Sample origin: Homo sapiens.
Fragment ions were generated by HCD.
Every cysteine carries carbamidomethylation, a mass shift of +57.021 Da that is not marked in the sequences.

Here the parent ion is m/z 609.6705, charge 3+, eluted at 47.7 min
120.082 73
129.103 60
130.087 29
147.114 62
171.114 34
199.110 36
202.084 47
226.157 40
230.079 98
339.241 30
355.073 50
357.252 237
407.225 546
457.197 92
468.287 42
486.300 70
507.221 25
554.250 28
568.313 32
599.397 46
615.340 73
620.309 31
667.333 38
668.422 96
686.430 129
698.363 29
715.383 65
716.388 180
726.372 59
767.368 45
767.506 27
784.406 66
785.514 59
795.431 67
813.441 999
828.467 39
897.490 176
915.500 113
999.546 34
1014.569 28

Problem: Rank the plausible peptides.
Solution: (+42.01)-FHKLFLSVPTEEPLK
How sure: 0.90

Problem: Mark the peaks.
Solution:
m/z 813.441: y7
m/z 407.225: y7++
m/z 357.252: y3
m/z 716.388: y6
m/z 897.490: b7-H2O
m/z 915.500: b7
m/z 457.197: int(PTEE)
m/z 120.082: imm(F)
m/z 615.340: y5
m/z 486.300: y4
m/z 795.431: y7-H2O
m/z 784.406: b13++
m/z 715.383: b5
m/z 147.114: y1
m/z 129.103: y1-H2O
m/z 468.287: y4-H2O
m/z 828.467: b6
m/z 667.333: int(PTEEPL)
m/z 199.110: int(PT)
m/z 999.546: y9
m/z 171.114: int(PT-CO)
m/z 568.313: b4
m/z 339.241: y3-H2O
m/z 130.087: y1-NH3
m/z 698.363: b5-NH3
m/z 554.250: int(PTEEP)
m/z 1014.569: b8

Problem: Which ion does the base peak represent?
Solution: m/z 813.441: y7, the last 7 residues (PTEEPLK), charge 1+.

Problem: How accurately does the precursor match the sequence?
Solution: Taking 609.6732 as the calculated m/z, the error equals -4.5 ppm.

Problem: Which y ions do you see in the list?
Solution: y1, y3, y4, y5, y6, y7 and y9.